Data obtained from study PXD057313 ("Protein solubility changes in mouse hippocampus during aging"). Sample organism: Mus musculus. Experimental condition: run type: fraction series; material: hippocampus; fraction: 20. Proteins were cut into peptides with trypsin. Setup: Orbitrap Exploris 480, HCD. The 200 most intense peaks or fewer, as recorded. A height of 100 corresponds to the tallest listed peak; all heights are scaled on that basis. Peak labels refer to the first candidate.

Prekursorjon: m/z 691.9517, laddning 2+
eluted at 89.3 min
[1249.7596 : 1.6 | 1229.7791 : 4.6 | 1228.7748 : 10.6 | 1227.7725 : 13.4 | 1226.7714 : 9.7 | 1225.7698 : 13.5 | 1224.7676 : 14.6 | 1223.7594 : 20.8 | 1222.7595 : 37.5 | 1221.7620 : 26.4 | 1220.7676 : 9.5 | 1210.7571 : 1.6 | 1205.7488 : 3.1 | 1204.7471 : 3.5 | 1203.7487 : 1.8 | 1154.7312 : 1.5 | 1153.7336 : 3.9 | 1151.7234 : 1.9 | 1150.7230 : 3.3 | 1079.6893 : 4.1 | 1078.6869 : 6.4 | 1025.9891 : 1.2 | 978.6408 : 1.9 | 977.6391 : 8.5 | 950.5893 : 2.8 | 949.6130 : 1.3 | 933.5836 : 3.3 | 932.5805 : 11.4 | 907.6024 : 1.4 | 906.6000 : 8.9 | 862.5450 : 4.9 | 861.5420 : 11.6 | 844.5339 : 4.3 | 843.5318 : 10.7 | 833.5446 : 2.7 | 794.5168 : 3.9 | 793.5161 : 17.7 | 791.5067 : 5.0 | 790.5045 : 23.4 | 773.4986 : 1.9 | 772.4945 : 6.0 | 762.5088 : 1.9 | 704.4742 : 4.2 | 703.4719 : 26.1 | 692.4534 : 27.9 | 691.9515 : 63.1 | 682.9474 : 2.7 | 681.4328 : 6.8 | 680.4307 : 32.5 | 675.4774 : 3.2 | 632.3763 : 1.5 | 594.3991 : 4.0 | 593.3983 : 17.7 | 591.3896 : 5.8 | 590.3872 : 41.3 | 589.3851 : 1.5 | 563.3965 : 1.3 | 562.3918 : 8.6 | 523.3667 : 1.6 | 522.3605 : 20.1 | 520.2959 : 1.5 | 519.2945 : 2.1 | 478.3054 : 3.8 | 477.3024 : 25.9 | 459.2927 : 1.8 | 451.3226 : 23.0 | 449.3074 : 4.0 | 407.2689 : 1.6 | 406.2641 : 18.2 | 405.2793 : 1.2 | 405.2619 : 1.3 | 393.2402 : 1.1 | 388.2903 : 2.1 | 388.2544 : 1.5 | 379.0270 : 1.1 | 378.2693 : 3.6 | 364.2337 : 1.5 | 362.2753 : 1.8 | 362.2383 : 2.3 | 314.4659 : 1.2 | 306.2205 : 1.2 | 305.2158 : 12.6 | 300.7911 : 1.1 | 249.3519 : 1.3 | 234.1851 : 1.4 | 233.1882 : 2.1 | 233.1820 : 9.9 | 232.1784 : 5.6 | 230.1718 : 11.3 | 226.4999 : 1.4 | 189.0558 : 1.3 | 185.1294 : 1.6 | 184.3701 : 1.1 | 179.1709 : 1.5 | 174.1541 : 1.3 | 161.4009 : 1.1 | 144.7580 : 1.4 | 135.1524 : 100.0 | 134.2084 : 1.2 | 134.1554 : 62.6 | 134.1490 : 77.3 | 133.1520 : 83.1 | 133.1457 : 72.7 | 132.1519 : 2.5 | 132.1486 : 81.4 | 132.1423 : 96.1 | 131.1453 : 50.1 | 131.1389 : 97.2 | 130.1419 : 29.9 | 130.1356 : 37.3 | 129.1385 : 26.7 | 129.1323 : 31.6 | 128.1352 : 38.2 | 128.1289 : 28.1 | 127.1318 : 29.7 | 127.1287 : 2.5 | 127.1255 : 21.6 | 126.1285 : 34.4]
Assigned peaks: 126.1285 tag reporter, 127.1255 tag reporter, 127.1287 tag reporter, 127.1318 tag reporter, 128.1289 tag reporter, 128.1352 tag reporter, 129.1323 tag reporter, 129.1385 tag reporter, 130.1356 tag reporter, 130.1419 tag reporter, 131.1389 tag reporter, 131.1453 tag reporter, 132.1423 tag reporter, 132.1486 tag reporter, 132.1519 tag reporter, 133.1457 tag reporter, 133.1520 tag reporter, 134.1490 tag reporter, 134.1554 tag reporter, 135.1524 tag reporter, 185.1294 int AL, 305.2158 intact tag, 306.2205 intact tag isotope, 378.2693 a1, 388.2544 y5-H2O²⁺, 406.2641 b1, 407.2689 b1 isotope, 449.3074 a2, 451.3226 y1, 459.2927 b2-H2O, 477.3024 b2, 478.3054 b2 isotope, 522.3605 y2, 523.3667 y2 isotope, 562.3918 a3, 563.3965 a3 isotope, 590.3872 b3, 591.3896 b3 isotope, 593.3983 y3, 594.3991 y3 isotope, 675.4774 a4, 680.4307 y4, 681.4328 y4 isotope, 682.9474 parent-H2O²⁺, 691.9515 parent²⁺, 692.4534 parent²⁺ isotope, 703.4719 b4, 704.4742 b4 isotope, 762.5088 a5, 772.4945 b5-H2O, 773.4986 b5-H2O isotope, 790.5045 b5, 791.5067 b5 isotope, 793.5161 y5, 794.5168 y5 isotope, 833.5446 a6, 843.5318 b6-H2O, 844.5339 b6-H2O isotope, 861.5420 b6, 862.5450 b6 isotope, 906.6000 y6, 907.6024 y6 isotope, 932.5805 b7, 933.5836 b7 isotope, 977.6391 y7, 978.6408 y7 isotope
Rank 1: [+304.2071]-TALLSAAK[+304.2071]
Confidence: very high, 99%
Mods: a TMTpro tag on the N-terminus and a TMTpro tag on K8; Calculated monoisotopic mass: 1381.8790 Da; Cleavages seen: 7 of 7; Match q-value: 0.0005; From protein: Diacylglycerol lipase-alpha (Dagla, Q6WQJ1); Position in protein: 672-679